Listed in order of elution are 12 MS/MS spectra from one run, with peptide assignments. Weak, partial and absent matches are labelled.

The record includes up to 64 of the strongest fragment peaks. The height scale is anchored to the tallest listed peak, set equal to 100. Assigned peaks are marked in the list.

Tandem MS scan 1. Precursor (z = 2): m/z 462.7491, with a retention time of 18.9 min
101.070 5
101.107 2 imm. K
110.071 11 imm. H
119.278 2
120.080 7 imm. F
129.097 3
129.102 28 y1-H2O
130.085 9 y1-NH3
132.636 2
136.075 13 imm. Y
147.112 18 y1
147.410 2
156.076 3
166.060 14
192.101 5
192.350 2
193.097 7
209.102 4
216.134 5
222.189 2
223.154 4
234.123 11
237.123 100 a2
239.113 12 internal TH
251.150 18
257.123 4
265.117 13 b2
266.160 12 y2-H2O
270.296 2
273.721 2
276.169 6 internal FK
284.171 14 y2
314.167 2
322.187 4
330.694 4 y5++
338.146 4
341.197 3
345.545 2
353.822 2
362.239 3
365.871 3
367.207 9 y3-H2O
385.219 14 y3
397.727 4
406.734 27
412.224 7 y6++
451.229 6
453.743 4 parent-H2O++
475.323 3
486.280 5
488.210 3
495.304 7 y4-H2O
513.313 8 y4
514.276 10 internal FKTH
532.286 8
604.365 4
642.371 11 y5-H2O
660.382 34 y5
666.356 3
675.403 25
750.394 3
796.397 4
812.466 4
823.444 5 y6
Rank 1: TYFKTHK [98%]
Backbone bonds with an ion: 6 of 6
Protein: Outer membrane protein beta-barrel domain-containing protein (Fjoh_1789, A5FIZ8)
Likely also present: IHAELSKK (2+, m/z 463.28): b2 251.150, b3 322.187, y3 362.239, b4 451.229, y4 475.323, y5 604.365, y6 675.403, y7 812.466

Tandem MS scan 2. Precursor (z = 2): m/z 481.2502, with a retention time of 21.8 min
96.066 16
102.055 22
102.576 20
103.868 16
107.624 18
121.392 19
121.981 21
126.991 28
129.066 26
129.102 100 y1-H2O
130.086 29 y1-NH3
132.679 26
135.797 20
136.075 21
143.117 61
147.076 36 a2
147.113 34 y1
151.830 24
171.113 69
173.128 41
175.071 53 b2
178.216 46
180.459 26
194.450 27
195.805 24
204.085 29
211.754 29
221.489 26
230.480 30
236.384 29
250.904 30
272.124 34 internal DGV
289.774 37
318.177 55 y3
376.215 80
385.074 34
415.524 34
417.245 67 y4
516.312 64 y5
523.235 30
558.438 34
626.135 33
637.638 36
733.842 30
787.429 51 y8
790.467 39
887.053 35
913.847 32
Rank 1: SSDGVVVGNK [90%]
Backbone bonds with an ion: 5 of 9
Protein: Roadblock/LC7 family protein (Fjoh_0701, A5FM26)

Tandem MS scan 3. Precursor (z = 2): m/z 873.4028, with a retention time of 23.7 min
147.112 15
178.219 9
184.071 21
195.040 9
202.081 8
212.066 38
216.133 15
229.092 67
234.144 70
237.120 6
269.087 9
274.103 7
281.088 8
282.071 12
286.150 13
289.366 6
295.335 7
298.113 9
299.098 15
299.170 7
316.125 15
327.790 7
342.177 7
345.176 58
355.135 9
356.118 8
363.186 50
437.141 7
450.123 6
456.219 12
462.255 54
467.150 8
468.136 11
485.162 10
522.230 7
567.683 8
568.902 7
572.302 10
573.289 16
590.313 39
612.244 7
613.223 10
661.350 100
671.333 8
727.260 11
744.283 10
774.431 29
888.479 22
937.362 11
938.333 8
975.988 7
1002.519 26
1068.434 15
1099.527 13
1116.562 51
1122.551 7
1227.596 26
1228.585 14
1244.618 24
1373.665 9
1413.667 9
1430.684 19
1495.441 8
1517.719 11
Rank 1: no peptide assigned

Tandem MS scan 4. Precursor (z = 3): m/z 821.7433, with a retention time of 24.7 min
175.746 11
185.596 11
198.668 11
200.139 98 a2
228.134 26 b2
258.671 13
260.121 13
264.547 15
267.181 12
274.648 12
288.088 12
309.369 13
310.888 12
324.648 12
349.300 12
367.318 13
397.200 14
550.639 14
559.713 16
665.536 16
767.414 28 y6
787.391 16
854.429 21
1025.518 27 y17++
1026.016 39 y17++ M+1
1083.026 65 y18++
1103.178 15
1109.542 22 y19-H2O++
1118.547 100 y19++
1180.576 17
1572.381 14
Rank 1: NLADTEITHRTEISDTKPHER [60%]

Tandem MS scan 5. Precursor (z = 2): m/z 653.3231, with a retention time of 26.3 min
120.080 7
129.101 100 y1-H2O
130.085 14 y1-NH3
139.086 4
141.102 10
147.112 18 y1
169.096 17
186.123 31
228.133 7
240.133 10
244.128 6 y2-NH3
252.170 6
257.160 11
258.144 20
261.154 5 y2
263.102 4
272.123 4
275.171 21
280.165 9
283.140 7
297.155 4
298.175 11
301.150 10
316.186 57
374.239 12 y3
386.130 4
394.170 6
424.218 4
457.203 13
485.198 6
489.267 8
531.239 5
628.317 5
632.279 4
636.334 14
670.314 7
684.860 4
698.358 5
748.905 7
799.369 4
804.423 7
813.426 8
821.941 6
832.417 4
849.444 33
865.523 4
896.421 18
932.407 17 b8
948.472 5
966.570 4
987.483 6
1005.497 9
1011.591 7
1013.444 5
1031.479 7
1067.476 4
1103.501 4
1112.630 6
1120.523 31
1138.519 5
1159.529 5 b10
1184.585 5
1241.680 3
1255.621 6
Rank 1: KSTWNDAEINK [60%]

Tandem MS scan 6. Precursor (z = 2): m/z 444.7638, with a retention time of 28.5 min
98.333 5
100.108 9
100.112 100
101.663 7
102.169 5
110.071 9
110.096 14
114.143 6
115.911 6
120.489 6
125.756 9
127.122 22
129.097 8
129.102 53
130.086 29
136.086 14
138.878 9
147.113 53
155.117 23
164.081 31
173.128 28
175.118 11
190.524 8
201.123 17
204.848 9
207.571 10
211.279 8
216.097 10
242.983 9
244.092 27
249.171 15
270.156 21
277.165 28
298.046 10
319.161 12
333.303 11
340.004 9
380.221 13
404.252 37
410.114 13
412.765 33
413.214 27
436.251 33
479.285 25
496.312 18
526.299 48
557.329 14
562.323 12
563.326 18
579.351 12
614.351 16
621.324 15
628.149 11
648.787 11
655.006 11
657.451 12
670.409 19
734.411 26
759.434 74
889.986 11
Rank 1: unknown

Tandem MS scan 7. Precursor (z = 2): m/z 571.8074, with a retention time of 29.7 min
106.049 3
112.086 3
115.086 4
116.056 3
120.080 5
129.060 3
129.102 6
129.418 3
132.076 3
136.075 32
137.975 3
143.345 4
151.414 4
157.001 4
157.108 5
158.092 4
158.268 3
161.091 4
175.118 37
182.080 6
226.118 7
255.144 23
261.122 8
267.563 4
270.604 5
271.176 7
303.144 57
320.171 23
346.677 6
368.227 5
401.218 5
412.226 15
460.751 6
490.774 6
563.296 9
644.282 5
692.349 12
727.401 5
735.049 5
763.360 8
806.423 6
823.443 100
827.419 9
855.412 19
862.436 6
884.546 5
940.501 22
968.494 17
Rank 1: unassigned

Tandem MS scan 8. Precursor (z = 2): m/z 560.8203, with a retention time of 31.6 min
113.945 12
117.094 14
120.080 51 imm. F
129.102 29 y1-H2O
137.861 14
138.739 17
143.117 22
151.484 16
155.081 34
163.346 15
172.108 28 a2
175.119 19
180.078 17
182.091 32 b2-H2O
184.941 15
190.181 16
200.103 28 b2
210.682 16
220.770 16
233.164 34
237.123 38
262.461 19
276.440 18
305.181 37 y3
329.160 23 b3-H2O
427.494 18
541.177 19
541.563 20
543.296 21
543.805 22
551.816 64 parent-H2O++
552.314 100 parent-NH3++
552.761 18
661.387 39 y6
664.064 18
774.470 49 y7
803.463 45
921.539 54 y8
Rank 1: QAFIDKLTGK [85%]
Backbone bonds with an ion: 4 of 9
Protein: Transcriptional regulator, HxlR family (Fjoh_3099, A5FFA8)

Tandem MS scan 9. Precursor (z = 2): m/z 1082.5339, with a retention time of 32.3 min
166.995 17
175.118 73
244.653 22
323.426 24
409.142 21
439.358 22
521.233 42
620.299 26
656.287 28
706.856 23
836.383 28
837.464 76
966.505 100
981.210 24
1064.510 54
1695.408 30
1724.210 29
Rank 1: not identified

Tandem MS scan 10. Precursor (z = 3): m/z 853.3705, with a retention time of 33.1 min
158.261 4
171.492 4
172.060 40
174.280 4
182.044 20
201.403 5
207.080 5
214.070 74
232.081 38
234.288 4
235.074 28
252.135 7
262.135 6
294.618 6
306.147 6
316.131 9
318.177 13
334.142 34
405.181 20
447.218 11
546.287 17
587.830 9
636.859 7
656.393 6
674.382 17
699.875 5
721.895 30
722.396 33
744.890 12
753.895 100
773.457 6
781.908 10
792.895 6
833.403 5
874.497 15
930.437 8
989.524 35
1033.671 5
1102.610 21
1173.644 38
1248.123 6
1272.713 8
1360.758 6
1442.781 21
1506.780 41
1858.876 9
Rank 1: no peptide assigned

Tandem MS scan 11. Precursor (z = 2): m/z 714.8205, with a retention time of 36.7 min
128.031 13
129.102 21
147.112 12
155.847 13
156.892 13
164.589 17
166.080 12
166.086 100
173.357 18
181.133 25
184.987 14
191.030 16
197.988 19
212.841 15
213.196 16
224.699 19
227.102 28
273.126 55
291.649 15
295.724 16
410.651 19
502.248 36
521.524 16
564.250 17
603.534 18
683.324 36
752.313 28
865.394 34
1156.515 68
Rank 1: unknown

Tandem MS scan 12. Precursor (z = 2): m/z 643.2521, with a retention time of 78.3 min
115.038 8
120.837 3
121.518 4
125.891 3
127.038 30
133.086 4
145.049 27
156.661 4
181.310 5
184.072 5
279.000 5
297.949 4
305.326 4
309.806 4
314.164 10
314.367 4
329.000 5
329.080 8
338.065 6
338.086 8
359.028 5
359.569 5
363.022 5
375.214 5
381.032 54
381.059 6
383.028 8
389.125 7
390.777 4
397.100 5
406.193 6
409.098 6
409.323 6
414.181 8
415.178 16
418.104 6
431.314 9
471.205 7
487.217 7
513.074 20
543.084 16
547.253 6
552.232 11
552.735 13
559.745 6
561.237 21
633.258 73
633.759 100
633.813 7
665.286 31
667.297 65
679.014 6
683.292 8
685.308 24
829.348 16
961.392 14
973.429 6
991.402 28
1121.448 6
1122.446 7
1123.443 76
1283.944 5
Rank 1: unknown

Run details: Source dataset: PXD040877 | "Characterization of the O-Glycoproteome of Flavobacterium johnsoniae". In terms of species, the sample is from Flavobacterium johnsoniae UW101. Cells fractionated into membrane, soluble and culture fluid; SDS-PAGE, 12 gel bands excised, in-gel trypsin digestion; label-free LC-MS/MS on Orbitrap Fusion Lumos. Conditions of this sample: strain: UW101; extract: SDS-PAGE gel bands, trypsin digest. The protein sample was treated with trypsin for digestion. Acquired on Orbitrap Fusion Lumos.